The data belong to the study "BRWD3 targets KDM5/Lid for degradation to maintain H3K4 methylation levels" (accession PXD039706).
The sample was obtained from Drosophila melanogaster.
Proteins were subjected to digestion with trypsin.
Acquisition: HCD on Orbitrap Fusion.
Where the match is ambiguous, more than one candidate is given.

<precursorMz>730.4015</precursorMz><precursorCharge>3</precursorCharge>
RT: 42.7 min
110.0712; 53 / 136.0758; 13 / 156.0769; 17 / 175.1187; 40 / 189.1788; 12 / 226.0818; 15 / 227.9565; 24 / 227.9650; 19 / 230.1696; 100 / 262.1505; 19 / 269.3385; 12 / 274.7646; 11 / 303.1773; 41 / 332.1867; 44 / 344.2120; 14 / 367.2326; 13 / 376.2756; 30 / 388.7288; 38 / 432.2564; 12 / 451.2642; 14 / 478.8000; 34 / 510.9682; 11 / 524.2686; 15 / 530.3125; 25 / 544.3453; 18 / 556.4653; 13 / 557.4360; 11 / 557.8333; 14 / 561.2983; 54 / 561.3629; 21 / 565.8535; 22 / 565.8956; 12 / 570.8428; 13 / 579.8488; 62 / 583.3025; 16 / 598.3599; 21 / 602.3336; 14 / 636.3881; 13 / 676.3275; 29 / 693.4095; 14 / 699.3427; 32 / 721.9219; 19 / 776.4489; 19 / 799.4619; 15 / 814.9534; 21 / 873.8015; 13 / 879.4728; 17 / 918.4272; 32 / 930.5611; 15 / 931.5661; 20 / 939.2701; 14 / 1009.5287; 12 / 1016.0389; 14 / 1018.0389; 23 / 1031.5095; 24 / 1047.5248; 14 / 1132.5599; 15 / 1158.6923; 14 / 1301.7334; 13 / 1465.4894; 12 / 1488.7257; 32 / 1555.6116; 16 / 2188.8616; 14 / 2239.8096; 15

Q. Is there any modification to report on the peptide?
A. Yes. To report: a TMT 6/10/11-plex tag on the N-terminus and a TMT 6/10/11-plex tag on K2.

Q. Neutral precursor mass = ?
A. 2188.183 Da, where the mass equals 3 times (m/z − 1.00728).

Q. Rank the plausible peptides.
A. [+229.1629]-NK[+229.1629]PASTTLNQDEAVSR, probability 99%

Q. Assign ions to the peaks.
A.
- 230.17: cleaved tag
- 579.85: b7++
- 561.30: y5
- 175.12: y1
- 478.80: b5++
- 1488.73: y14
- 918.43: y8
- 676.33: y6
- 1031.51: y9
- 814.95: b11++
- 262.15: y2
- 879.47: b12++
- 1132.56: y10
- 693.41: b9++
- 1158.69: b7
- 344.21: b1
- 570.84: b7-H2O++
- 636.39: b8++
- 432.26: y4

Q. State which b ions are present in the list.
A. b1, b5, b7, b8, b9, b11 and b12.

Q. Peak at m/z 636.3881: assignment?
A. The peak at m/z 636.3881 is b8++: the first 8 residues (NKPASTTL), charge 2+.

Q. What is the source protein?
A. Hsc70Cb, isoform G (Hsp110, M9MSL3), residues 356 to 371.